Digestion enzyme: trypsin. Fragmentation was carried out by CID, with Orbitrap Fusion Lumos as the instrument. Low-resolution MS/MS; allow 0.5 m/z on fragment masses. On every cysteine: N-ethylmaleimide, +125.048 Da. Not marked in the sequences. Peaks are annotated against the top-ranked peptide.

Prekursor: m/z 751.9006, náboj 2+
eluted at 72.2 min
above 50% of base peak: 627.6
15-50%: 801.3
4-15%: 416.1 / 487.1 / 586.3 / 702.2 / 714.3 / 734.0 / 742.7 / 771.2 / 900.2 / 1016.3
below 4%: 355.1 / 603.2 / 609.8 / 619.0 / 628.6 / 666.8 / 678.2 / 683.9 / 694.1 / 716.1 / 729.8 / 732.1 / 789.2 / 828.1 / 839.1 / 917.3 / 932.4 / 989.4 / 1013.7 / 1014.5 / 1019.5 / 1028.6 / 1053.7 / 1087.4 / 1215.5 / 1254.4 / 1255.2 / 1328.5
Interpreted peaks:
y4: 416.1
y5 +A: 487.1
y8 +GAV: 714.3
y9 +S: 801.3
y13: 1254.4
y13^2: 627.6
y14^2 +T: 678.2
b5: 603.2
b6 +V: 702.2
b7 +S: 789.2
b9 +GA: 917.3
b10 +V: 1016.3
b11 +A: 1087.4
b13 +GA: 1215.5
b14 +I: 1328.5
b7-H2O: 771.2
parent-H2O^2: 742.7
Match: FTPEQVSGAVAGAIR, 0.99
PTMs: none; Chemical formula: C66H107N19O21; Mass error: -1.5 ppm; Intensity explained: 76%; Cleavages seen: 10 of 14; Precursor neutral mass: 1501.787 Da